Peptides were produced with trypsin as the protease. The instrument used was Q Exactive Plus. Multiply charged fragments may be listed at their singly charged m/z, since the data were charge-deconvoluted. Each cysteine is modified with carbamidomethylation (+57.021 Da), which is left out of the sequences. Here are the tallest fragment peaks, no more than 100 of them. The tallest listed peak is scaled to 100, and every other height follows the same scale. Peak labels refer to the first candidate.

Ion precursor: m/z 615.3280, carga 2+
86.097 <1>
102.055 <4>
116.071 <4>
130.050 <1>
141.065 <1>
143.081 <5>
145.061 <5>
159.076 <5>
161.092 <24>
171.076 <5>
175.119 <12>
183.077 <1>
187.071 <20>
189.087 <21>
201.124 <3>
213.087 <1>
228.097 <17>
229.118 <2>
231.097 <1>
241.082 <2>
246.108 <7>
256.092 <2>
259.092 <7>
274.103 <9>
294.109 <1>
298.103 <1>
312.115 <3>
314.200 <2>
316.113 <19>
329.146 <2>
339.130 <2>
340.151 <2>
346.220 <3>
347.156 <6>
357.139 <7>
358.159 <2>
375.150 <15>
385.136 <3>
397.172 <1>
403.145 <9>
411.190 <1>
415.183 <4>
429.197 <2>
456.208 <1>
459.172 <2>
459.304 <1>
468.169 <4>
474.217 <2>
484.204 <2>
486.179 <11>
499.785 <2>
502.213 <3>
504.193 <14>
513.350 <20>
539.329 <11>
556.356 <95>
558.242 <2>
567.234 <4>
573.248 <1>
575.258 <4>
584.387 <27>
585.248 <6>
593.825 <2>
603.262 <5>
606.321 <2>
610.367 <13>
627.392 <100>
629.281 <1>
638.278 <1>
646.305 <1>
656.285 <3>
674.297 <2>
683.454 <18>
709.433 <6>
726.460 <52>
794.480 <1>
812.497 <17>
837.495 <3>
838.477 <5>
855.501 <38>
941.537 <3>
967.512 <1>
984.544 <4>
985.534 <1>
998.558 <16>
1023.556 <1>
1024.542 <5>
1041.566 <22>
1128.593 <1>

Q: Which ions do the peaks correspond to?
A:
- y1 +R, 175.119
- y2 +K[Carbamyl], 346.220
- y3 +L, 459.304
- y4 +P, 556.356
- y5 +A, 627.392
- y5++, 314.200
- y6 +V, 726.460
- y7 +E, 855.501
- y8 +E, 984.544
- y9 +G, 1041.566
- y10 +S, 1128.593
- b2 +TS, 189.087
- b3 +G, 246.108
- b4 +E, 375.150
- b5 +E, 504.193
- b6 +V, 603.262
- b7 +A, 674.297
- y4-NH3, 539.329
- y5-NH3, 610.367
- y6-NH3, 709.433
- y7-H2O, 837.495
- y7-NH3, 838.477
- y8-NH3, 967.512
- y9-H2O, 1023.556
- y9-NH3, 1024.542
- b2-H2O, 171.076
- b3-H2O, 228.097
- b4-H2O, 357.139
- b5-H2O, 486.179
- b6-H2O, 585.248
- b7-H2O, 656.285
- a2, 161.092
- a4, 347.156
- a7, 646.305
- p-H2O++, 606.321
- SG internal, 145.061
- GE-CO internal, 159.076
- GE internal, 187.071
- EV-CO internal, 201.124
- EV internal, 229.118
- EE-CO internal, 231.097
- EE-H2O internal, 241.082
- SGE-H2O internal, 256.092
- EE internal, 259.092
- SGE internal, 274.103
- GEE-H2O internal, 298.103
- GEE internal, 316.113
- EEV-H2O internal, 340.151
- EEV internal, 358.159
- SGEE internal, 403.145
- GEEV internal, 415.183
- EEVA internal, 429.197
- immonium L/I, 86.097
- immonium E, 102.055

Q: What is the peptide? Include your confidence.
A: TSGEEVAPLK[Carbamyl]R [90%]

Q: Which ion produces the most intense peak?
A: At m/z 627.392 the ion is y5, which denotes the last 5 residues (APLKR), charge 1+.